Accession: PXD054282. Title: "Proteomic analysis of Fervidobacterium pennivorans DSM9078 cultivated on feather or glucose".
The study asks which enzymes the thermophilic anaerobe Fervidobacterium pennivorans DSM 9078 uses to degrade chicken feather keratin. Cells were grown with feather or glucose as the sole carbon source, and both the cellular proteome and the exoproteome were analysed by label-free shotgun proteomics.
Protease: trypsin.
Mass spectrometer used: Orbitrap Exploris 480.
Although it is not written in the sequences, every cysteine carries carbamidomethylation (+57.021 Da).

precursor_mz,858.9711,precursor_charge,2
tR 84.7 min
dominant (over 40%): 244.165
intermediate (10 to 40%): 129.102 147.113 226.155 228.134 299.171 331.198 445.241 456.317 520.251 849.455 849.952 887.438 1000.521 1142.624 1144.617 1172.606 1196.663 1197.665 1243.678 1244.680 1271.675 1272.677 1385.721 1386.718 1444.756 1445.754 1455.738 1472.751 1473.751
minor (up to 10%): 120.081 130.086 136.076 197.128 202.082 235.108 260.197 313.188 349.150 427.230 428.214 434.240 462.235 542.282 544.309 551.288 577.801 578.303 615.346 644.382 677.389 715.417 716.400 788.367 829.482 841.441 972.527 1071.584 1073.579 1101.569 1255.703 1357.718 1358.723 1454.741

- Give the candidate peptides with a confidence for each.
  INAYIAENLAGMPVIK (prob. 99%)

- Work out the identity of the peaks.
  b3 at 299.17, y1 at 147.11, y4 at 456.32, y1-H2O at 129.10, b2 at 228.13, y11 at 1142.62, IAEN internal at 428.21, y12 at 1255.70, y1-NH3 at 130.09, NAY internal at 349.15, immonium Y at 136.08, b4 at 462.24, y7 at 715.42, y6 at 644.38, y10 at 1071.58, y2 at 260.20, a4 at 434.24

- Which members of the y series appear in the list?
  y1, y2, y4, y6, y7, y10, y11 and y12.

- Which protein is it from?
  ABC-type multidrug transport system, ATPase and permease component (Ferpe_1153, H9UCL0), residues 214 to 229.

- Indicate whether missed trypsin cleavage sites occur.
  No site was missed.

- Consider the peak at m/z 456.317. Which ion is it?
  Peak at m/z 456.317, assigned y4: the last 4 residues (PVIK), charge 1+.